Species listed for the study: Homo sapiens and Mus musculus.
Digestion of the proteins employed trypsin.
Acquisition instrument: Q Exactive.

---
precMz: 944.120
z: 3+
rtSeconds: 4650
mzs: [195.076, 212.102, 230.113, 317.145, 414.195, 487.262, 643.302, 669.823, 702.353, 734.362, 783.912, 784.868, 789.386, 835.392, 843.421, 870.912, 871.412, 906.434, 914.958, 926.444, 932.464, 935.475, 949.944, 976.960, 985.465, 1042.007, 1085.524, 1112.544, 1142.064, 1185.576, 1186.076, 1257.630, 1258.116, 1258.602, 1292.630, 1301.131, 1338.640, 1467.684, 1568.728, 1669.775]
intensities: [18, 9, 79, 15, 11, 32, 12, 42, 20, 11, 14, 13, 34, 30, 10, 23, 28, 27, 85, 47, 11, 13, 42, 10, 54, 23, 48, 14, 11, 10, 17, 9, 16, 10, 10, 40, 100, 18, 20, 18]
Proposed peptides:
  TQSGSSLSLASAATTEPESVHSGGTPSQR - 0.99
Elemental formula: C114H188N36O48
Calculated monoisotopic mass: 2829.3377 Da
From protein: Calmodulin-regulated spectrin-associated protein 1 (CAMSAP1, Q5T5Y3)
Location: 1396-1424
Protein's organism: Homo sapiens
Neutral mass: 2829.338 Da
Order not shown by the fragments: T1-Q2, G4-S5, P17-E18, S19-V20, G23-T25, P26-R29
Peak annotations: 487.262: y4, 702.353: y7, 789.386: y8, 926.444: y9, 1112.544: y11, 1338.640: y13, 669.823: y13²⁺, 1467.684: y14, 1568.728: y15, 784.868: y15²⁺, 1669.775: y16, 835.392: y16²⁺, 870.912: y17²⁺, 906.434: y18²⁺, 949.944: y19²⁺, 985.465: y20²⁺, 1042.007: y21²⁺, 1085.524: y22²⁺, 1142.064: y23²⁺, 1185.576: y24²⁺, 1301.131: y27²⁺, 230.113: b2, 317.145: b3, 932.464: b10, 212.102: b2-H2O, 643.302: b7-H2O, 843.421: b9-H2O, 414.195: TPSQ internal, 871.412: y17²⁺ isotope, 1186.076: y24²⁺ isotope